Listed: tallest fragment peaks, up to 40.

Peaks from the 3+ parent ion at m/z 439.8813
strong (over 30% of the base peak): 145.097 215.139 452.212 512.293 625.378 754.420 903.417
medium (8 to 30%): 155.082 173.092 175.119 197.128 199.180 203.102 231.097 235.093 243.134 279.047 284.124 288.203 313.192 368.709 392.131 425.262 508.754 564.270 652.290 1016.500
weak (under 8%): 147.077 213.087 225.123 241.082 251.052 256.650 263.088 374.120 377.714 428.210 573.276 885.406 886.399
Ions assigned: 175.119 [y1]; 288.203 [y2]; 425.262 [y3]; 512.293 [y4]; 256.650 [y4++]; 625.378 [y5]; 313.192 [y5++]; 754.420 [y6]; 377.714 [y6++]; 903.417 [y7]; 452.212 [y7++]; 1016.500 [y8]; 508.754 [y8++]; 573.276 [y9++]; 173.092 [b2]; 368.709 [y6-H2O++]; 885.406 [y7-H2O]; 886.399 [y7-NH3]; 564.270 [y9-H2O++]; 155.082 [b2-H2O]; 284.124 [b3-H2O]; 145.097 [a2]; 203.102 [internal TE-CO]; 213.087 [internal TE-H2O]; 215.139 [internal EI-CO]; 225.123 [internal EI-H2O]; 231.097 [internal TE]; 235.093 [internal IC[Methylthio]-CO]; 243.134 [internal EI]; 251.052 [internal C[Methylthio]E-CO]; 263.088 [internal IC[Methylthio]]; 279.047 [internal C[Methylthio]E]; 374.120 [internal EIC[Methylthio]-H2O]; 392.131 [internal EIC[Methylthio]]
Top candidate: ATEIC[Methylthio]ELSHLR
Estimated confidence: confident, 99%
Next best: none close
Monoisotopic mass: 1316.6217 Da
Backbone bonds with an ion: 9 of 10
Protein's organism: Mus musculus
Measured neutral mass: 1316.622 Da
Residues whose order the peaks leave open: A1-T2

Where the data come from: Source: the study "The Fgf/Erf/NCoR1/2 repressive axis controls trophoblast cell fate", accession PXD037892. Species: Mus musculus. Conditions of this sample: strain: TSGFP trophoblast stem cell line; material: trophoblast stem cells; genotype: Tbl1x-3xFlag overexpression; treatment: PD0325901; dose: 3 µM; extract: anti-FLAG co-immunoprecipitation of nuclear extract, on-bead digest; method: Orbitrap Fusion Lumos. Digestion of the proteins employed trypsin. How were the ions fragmented? By HCD.